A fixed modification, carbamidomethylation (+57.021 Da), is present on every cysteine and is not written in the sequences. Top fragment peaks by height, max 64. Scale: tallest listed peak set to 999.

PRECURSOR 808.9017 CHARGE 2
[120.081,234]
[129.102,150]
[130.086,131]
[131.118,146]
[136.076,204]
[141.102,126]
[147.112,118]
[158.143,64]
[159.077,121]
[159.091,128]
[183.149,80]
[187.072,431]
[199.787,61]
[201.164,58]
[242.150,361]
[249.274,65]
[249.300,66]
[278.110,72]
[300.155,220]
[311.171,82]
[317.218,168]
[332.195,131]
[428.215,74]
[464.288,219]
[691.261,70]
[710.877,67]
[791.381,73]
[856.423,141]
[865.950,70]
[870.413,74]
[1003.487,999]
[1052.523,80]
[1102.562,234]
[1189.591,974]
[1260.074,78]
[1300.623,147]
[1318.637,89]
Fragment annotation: y(1) = 147.112; y(3) = 317.218; y(4) = 464.288; y(7) = 856.423; y(8) = 1003.487; y(9) = 1102.562; y(10) = 1189.591; b(2) = 187.072; b(3) = 300.155; b(4) = 428.215; y(1)-H2O = 129.102; y(1)-NH3 = 130.086; y(11)-NH3 = 1300.623; a(2) = 159.077; internal-LQ = 242.150; imm F = 120.081; imm Y = 136.076
Proposed peptide: GELQSVFDNYFAVK [almost certain, 99%]
Modified residues: none
Mass error: +0.4 ppm
Matched intensity: 75%
Bonds covered: 9 of 13
Order not shown by the fragments: G1-E2, D8-Y10, A12-V13

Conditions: Species of origin: Flavobacterium johnsoniae. The sample: strain: CJ1827 (streptomycin-resistant derivative of ATCC 17061); material: cell lysate; medium: Casitone Yeast Extract (CYE); extract: anti-GFP co-immunoprecipitation after DSSO cross-linking. Proteins were proteolysed with trypsin. The instrument was Q Exactive Plus. Charge deconvolution was applied to those fragments whose charge was readable.